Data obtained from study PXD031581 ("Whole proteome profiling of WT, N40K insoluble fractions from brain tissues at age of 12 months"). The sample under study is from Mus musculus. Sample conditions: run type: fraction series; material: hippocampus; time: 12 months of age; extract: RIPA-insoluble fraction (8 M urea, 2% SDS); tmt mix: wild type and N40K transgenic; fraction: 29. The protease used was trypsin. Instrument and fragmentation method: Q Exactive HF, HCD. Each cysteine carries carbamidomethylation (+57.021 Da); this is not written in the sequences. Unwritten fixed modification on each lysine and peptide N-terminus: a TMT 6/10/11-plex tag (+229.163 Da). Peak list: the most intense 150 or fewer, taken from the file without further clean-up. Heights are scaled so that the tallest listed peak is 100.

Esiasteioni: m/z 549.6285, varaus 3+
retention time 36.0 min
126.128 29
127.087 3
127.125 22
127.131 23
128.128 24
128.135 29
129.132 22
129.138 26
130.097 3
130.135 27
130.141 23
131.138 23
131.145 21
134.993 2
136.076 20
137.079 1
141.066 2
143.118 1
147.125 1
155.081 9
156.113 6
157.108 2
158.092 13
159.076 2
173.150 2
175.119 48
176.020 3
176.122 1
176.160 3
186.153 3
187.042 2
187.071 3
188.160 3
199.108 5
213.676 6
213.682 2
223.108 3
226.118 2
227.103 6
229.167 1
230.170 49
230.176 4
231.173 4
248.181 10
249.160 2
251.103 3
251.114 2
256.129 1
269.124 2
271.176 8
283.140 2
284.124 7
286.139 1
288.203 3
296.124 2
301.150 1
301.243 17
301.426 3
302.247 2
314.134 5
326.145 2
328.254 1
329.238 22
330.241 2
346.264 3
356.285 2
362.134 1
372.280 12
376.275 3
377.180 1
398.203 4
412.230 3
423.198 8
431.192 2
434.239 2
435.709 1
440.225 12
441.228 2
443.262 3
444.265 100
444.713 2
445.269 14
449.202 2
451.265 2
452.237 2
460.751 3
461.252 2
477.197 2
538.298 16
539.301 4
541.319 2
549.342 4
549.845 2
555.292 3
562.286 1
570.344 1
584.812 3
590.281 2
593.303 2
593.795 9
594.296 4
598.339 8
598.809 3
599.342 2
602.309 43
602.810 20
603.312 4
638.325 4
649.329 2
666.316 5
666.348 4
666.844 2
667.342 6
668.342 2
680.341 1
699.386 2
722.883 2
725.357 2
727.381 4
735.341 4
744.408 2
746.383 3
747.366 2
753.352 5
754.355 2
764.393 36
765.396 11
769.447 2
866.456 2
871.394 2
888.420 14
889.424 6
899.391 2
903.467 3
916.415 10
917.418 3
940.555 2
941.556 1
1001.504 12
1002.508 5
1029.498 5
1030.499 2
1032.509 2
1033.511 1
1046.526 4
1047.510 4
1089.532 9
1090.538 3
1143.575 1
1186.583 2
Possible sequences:
1) VDPGERPESYLR	99%
Molecular formula: C69[13C]4H116N19[15N]O23
Calculated monoisotopic mass: 1645.8627 Da
Species: Mus musculus
Precursor neutral mass: 1645.864 Da
Order not shown by the fragments: none
Ion assignments:
m/z 126.128: tag reporter
m/z 127.087: internal PG-CO
m/z 127.125: tag reporter
m/z 127.131: tag reporter
m/z 128.128: tag reporter
m/z 128.135: tag reporter
m/z 129.132: tag reporter
m/z 129.138: tag reporter
m/z 130.135: tag reporter
m/z 130.141: tag reporter
m/z 131.138: tag reporter
m/z 131.145: tag reporter
m/z 136.076: imm(Y)
m/z 137.079: imm(Y) isotope
m/z 155.081: internal PG
m/z 157.108: y1-H2O
m/z 158.092: y1-NH3
m/z 159.076: internal GE-CO
m/z 175.119: y1
m/z 176.122: y1 isotope
m/z 187.071: internal GE
m/z 199.108: internal PE-CO
m/z 223.108: internal SY-CO
m/z 227.103: internal PE
m/z 230.170: whole tag
m/z 231.173: whole tag isotope
m/z 251.103: internal SY
m/z 271.176: y2-NH3
m/z 284.124: internal PGE
m/z 288.203: y2
m/z 296.124: internal PES-H2O
m/z 301.243: a1
m/z 302.247: a1 isotope
m/z 314.134: internal PES
m/z 329.238: b1
m/z 330.241: b1 isotope
m/z 434.239: y3-NH3
m/z 440.225: internal PGER
m/z 441.228: internal PGER isotope
m/z 444.265: b2
m/z 445.269: b2 isotope
m/z 451.265: y3
m/z 452.237: y7-NH3++
m/z 460.751: y7++
m/z 461.252: y7++ isotope
m/z 477.197: internal PESY
m/z 538.298: y4
m/z 539.301: y4 isotope
m/z 541.319: b3
m/z 555.292: b8++
m/z 570.344: a4
m/z 590.281: internal PESYL
m/z 593.303: y10-H2O++
m/z 593.795: y10-NH3++
m/z 594.296: y10-NH3++ isotope
m/z 598.339: b4
m/z 598.809: b9++
m/z 599.342: b4 isotope
m/z 602.309: y10++
m/z 602.810: y10++ isotope
m/z 603.312: y10++ 2nd isotope
m/z 649.329: y5-H2O
m/z 666.316: internal PGERPE
m/z 667.342: y5
m/z 668.342: y5 isotope
m/z 680.341: b10++
m/z 699.386: a5
m/z 727.381: b5
m/z 746.383: y6-H2O
m/z 747.366: y6-NH3
m/z 764.393: y6
m/z 765.396: y6 isotope
m/z 866.456: b6-NH3
m/z 903.467: y7-NH3
m/z 1032.509: y8-NH3
m/z 1033.511: y8-NH3 isotope
m/z 1089.532: y9-NH3
m/z 1090.538: y9-NH3 isotope
m/z 1186.583: y10-NH3